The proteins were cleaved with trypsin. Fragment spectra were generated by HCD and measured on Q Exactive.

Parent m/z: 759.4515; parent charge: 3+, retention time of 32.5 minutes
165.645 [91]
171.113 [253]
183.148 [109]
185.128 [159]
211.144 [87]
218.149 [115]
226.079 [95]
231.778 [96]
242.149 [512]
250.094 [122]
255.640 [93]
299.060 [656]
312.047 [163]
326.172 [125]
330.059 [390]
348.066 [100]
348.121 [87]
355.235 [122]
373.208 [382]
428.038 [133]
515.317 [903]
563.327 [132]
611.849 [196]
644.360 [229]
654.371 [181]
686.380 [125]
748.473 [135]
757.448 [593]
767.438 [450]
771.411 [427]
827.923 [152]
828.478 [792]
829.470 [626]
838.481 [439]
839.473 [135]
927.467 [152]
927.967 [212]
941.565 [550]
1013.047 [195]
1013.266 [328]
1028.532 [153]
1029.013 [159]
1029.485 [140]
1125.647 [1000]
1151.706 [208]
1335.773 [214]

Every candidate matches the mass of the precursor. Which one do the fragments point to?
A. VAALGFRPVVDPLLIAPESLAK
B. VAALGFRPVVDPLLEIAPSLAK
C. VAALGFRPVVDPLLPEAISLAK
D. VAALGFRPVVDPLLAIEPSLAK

Answer D: VAALGFRPVVDPLLAIEPSLAK. How many b and y ions does each candidate match? 12 for A, 12 for B, 11 for C and 14 for D.

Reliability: 99%
Ions assigned:
m/z 218.149: y2+
m/z 515.317: y5+
m/z 644.360: y6+
m/z 757.448: y7+
m/z 828.478: y8+
m/z 941.565: y9+
m/z 1151.706: y11+
m/z 171.113: b2+
m/z 242.149: b3+
m/z 355.235: b4+
m/z 1125.647: b11+
m/z 563.327: b11++
m/z 611.849: b12++
m/z 1335.773: b13+
m/z 183.148: internal-PL-CO
m/z 185.128: internal-AL
m/z 211.144: internal-PL
m/z 326.172: internal-DPL